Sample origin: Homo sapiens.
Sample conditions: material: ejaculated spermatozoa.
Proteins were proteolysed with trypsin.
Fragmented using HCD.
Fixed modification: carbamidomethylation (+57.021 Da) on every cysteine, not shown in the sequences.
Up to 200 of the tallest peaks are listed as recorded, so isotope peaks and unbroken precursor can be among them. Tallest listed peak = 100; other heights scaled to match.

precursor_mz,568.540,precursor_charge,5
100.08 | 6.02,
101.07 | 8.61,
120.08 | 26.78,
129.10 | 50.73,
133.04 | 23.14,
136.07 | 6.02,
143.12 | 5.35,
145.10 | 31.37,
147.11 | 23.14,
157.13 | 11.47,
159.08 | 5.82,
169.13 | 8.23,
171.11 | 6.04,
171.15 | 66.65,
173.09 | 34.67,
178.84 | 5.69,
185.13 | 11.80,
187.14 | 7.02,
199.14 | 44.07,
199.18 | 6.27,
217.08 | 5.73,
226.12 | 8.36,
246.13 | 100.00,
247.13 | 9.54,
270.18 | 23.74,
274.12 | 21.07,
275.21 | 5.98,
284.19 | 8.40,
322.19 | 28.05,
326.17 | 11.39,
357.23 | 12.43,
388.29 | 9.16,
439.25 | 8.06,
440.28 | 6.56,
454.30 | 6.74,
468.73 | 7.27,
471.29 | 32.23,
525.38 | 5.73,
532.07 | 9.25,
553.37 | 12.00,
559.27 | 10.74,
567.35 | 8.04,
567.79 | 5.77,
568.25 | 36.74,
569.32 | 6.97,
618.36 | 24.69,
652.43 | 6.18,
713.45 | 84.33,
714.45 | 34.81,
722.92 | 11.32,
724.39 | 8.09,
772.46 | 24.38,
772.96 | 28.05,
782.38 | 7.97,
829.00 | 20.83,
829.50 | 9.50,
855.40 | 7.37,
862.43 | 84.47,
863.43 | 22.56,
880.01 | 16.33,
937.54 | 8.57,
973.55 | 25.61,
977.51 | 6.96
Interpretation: VVALIGVATAADTLVTKFNQLPVELKK, 90%
Mods: none | Chemical formula: C131H224N32O37 | Explained intensity: 43% | Backbone bonds with an ion: 11 of 26 | Protein match: Palmitoyl-protein thioesterase ABHD10, mitochondrial (ABHD10, Q9NUJ1) | Position in protein: 169-195 | Observed mass: 2837.664 Da | Order taken from the database: L4-G6, A8-T13, T16-L21, P22-E24
Matched peaks: immonium Q 101.07, immonium F 120.08, y1-H2O 129.10, y1 147.11, a2 171.15, b2 199.14, b3 270.18, y2 275.21, internal-VAL 284.19, internal-PVE 326.17, y6^2 357.23, y3 388.29, internal-LPVE 439.25, b6 553.37, b7 652.43, y6 713.45, y6+i 714.45, y12^2 722.92, y13^2 772.46, y13^2+i 772.96, y14^2 829.00, y14^2+i 829.50